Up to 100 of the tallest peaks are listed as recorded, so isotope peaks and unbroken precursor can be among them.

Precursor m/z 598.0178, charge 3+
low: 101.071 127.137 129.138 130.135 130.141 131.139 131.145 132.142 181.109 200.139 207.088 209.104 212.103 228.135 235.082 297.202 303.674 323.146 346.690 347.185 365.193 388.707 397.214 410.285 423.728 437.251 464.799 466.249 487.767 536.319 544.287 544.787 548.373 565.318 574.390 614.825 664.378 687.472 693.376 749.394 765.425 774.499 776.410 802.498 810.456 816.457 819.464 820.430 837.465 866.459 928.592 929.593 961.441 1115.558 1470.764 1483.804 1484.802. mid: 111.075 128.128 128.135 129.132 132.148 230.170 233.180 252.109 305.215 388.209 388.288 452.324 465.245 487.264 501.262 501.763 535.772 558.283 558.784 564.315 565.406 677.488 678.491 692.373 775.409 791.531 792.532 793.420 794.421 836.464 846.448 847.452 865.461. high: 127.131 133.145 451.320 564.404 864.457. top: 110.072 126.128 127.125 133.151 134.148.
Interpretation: (tmtpro)-C(cam)VQTAHNILK(tmtpro) - 99%
Molecular formula: C66[13C]14H136N18[15N]4O21S
Error: -0.4 ppm
Matched intensity: 90%
Bond coverage: 9 of 9
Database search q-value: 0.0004
From protein: Ubiquitin-associated and SH3 domain-containing protein B (UBASH3B, Q8TF42)
Neutral mass: 1791.032 Da
Fragment matches:
- 451.320: y1
- 564.404: y2
- 677.488: y3
- 791.531: y4
- 928.592: y5
- 464.799: y5^2
- 465.245: b1
- 564.315: b2
- 692.373: b3
- 793.420: b4
- 864.457: b5
- 501.262: b6^2
- 1115.558: b7
- 558.283: b7^2
- 614.825: b8^2
- 774.499: y4-17
- 775.409: b4-18
- 846.448: b5-18
- 437.251: a1
- 536.319: a2
- 664.378: a3
- 765.425: a4
- 836.464: a5
- 181.109: internal-AH-28
- 200.139: internal-VQ-28
- 209.104: internal-AH
- 228.135: internal-VQ
- 252.109: internal-HN
- 323.146: internal-AHN
- 365.193: internal-HNI
- 101.071: Imm-Q
- 110.072: Imm-H
- 305.215: whole tag
- 126.128: reporter
- 127.125: reporter
- 127.131: reporter
- 127.137: reporter
- 128.128: reporter
- 128.135: reporter
- 129.132: reporter
- 129.138: reporter
- 130.135: reporter
- 130.141: reporter
- 131.139: reporter
- 131.145: reporter
- 132.142: reporter
- 132.148: reporter
- 133.145: reporter
- 133.151: reporter
- 134.148: reporter
- 111.075: Imm-H+i
- 452.324: y1+i
- 466.249: b1+i
- 501.763: b6^2+i
- 558.784: b7^2+i
- 565.318: b2+i
- 565.406: y2+i
- 678.491: y3+i
- 693.376: b3+i
- 776.410: b4-18+i
- 792.532: y4+i
- 794.421: b4+i
- 837.465: a5+i
- 847.452: b5-18+i
- 865.461: b5+i
- 866.459: b5+2i
- 929.593: y5+i

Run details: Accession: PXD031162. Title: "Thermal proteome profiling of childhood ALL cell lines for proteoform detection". The origin of the sample is Homo sapiens. Sample details: material: cells; health: childhood B cell precursor acute lymphoblastic leukemia; extract: soluble protein after heat treatment; fraction: 56. The peptides result from digestion with trypsin. Mass spectrometer Q Exactive HF, fragmentation HCD.